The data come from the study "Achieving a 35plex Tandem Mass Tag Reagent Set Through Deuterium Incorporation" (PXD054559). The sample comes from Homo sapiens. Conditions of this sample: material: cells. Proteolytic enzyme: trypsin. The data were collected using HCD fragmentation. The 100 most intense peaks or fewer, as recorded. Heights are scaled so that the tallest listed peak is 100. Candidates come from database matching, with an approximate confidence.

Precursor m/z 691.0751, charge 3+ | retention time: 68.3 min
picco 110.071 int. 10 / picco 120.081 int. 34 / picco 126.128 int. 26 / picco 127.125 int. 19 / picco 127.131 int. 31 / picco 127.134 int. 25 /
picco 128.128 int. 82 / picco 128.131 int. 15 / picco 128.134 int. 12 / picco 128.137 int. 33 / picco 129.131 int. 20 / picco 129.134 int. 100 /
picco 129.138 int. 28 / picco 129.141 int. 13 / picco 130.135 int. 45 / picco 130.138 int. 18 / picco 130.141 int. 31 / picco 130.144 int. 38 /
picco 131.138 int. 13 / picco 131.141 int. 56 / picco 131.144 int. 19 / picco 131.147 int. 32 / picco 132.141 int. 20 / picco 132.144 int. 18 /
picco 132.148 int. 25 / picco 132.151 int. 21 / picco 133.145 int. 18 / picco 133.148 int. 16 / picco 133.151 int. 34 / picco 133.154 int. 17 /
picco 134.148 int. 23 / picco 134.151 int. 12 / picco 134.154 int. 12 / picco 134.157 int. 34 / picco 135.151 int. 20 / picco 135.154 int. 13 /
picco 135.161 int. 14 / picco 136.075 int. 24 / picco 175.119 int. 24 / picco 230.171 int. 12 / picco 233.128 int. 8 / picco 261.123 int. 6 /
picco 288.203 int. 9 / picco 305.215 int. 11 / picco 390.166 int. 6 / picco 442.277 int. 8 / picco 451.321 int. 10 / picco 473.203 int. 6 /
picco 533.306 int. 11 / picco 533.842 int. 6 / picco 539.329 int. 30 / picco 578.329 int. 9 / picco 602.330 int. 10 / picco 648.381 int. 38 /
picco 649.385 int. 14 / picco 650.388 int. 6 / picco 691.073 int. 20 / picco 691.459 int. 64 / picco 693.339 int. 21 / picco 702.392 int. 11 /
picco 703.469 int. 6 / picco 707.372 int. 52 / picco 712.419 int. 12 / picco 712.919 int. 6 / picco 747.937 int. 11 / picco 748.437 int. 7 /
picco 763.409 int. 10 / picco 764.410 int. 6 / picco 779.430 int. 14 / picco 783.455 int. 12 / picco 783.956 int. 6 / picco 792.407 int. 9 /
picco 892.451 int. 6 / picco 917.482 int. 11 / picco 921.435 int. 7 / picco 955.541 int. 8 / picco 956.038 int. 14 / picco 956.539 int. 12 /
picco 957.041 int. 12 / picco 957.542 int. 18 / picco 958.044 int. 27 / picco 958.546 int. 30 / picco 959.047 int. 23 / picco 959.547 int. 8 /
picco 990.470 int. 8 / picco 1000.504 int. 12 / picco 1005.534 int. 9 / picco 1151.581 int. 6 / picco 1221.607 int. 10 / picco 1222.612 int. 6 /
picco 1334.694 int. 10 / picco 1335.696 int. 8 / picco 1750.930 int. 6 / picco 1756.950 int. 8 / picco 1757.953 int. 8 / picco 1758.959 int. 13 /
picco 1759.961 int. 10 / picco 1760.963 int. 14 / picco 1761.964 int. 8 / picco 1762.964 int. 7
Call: (+304.21)-K(+304.21)ISEIEDAAFLAR, confident
Elemental formula: C81[13C]14H157N19[15N]4O27
Theoretical neutral mass: 2070.1970 Da
Precursor mass error: +3.1 ppm
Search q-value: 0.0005
From protein: Erlin-2 (ERLIN2, O94905)
Location: 241-253
Species: Homo sapiens
Neutral mass: 2070.203 Da
Fragment ions: 175.119 -> y1, 648.381 -> y6, 763.409 -> y7, 892.451 -> y8, 1005.534 -> y9, 1221.607 -> y11, 1334.694 -> y12, 533.842 -> b4++, 712.419 -> b7++, 747.937 -> b8++, 783.455 -> b9++, 691.073 -> precursor+++, 120.081 -> imm(F), 305.215 -> cleaved tag, 126.128 -> tag reporter, 127.125 -> tag reporter, 127.131 -> tag reporter, 127.134 -> tag reporter, 128.128 -> tag reporter, 128.131 -> tag reporter, 128.134 -> tag reporter, 128.137 -> tag reporter, 129.131 -> tag reporter, 129.134 -> tag reporter, 129.138 -> tag reporter, 129.141 -> tag reporter, 130.135 -> tag reporter, 130.138 -> tag reporter, 130.141 -> tag reporter, 130.144 -> tag reporter, 131.138 -> tag reporter, 131.141 -> tag reporter, 131.144 -> tag reporter, 131.147 -> tag reporter, 132.141 -> tag reporter, 132.144 -> tag reporter, 132.148 -> tag reporter, 132.151 -> tag reporter, 133.145 -> tag reporter, 133.148 -> tag reporter, 133.151 -> tag reporter, 133.154 -> tag reporter, 134.148 -> tag reporter, 134.151 -> tag reporter, 134.154 -> tag reporter, 134.157 -> tag reporter, 135.151 -> tag reporter, 135.154 -> tag reporter, 135.161 -> tag reporter, 649.385 -> y6 iso1, 650.388 -> y6 iso2, 712.919 -> b7++ iso1, 748.437 -> b8++ iso1, 764.410 -> y7 iso1, 783.956 -> b9++ iso1, 1222.612 -> y11 iso1, 1335.696 -> y12 iso1